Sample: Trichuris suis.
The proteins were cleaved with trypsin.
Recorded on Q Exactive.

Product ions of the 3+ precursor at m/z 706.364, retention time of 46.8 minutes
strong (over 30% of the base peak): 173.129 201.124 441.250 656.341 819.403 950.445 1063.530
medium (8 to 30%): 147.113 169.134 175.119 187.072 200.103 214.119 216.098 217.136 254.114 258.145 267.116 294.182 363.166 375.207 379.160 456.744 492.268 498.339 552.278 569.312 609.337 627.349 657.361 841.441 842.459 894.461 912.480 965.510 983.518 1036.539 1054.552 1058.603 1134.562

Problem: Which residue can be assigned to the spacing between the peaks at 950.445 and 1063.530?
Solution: It works out to 113.085, which fits leucine or isoleucine (L/I) (residue mass 113.084).

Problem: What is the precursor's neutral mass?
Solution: Evaluating 3 × (m/z − 1.00728) gives 2116.070 Da.

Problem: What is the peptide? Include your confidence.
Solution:
#1 TVGVAQAVDAAALMYSQFFK (99%)

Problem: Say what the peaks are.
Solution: 147.113 y1, 294.182 y2, 441.250 y3, 569.312 y4, 656.341 y5, 819.403 y6, 950.445 y7, 1063.530 y8, 1134.562 y9, 201.124 b2, 258.145 b3, 627.349 b7, 841.441 b9, 912.480 b10, 983.518 b11, 1054.552 b12, 552.278 y4-NH3, 609.337 b7-H2O, 894.461 b10-H2O, 965.510 b11-H2O, 1036.539 b12-H2O, 173.129 a2, 187.072 internal DA, 200.103 internal AQ, 214.119 internal AAA, 216.098 internal SQ, 363.166 internal SQF, 379.160 internal YSQ

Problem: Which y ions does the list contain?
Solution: y1, y2, y3, y4, y5, y6, y7, y8 and y9.

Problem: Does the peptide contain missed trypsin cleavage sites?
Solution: Missed sites: 0.